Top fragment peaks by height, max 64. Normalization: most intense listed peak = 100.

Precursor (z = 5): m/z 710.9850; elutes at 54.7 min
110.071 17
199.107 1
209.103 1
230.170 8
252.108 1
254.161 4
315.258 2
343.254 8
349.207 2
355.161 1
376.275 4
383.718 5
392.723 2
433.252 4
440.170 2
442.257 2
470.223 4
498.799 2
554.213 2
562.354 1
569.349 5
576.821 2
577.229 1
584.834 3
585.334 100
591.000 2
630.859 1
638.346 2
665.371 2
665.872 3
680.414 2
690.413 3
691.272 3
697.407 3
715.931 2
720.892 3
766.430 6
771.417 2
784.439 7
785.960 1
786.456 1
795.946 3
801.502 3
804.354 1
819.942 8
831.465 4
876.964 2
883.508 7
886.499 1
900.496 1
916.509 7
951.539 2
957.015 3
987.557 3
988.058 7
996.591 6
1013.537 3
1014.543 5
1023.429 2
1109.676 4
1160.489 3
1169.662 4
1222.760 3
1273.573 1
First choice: (+229.16)-IPEQSVLLLHAC(+57.02)AHNPTGVDPRPEQWK(+229.16), confident, 99%
Mods: a TMT 6/10/11-plex tag on the N-terminus, carbamidomethylation on C12 and a TMT 6/10/11-plex tag on K27
Formula: C153[13C]8H254N42[15N]2O44S
Precursor error: -1.0 ppm
Share of listed intensity explained: 78%
Cleavages seen: 21 of 26
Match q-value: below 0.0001
Measured neutral mass: 3549.889 Da
Fragment ions: y1 at 376.275, y2 at 562.354, y3 at 690.413, y5 at 916.509, y7 at 1169.662, y7++ at 585.334, y10++ at 720.892, y11++ at 771.417, y12++ at 819.942, y13++ at 876.964, b1 at 343.254, b3 at 569.349, b4 at 697.407, b5 at 784.439, b6 at 883.508, b7 at 996.591, b8 at 1109.676, b9 at 1222.760, b10++ at 680.414, b11++ at 715.931, b12++ at 795.946, b13++ at 831.465, b15++ at 957.015, b15+++ at 638.346, y7-NH3++ at 576.821, b5-H2O at 766.430, a1 at 315.258, int(PT) at 199.107, int(HA) at 209.103, int(HN) at 252.108, int(PR) at 254.161, int(PEQ) at 355.161, int(HAC(+57.02)A) at 440.170, int(PTGVD) at 470.223, immonium H at 110.071, intact tag at 230.170

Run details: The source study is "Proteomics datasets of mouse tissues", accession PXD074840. The material is from Mus musculus. Sample conditions: strain: C57BL/6N; sex: male and female mixed in TMT set. The digestion used trypsin. The instrument in this experiment was Orbitrap Exploris 240; ions were fragmented by HCD.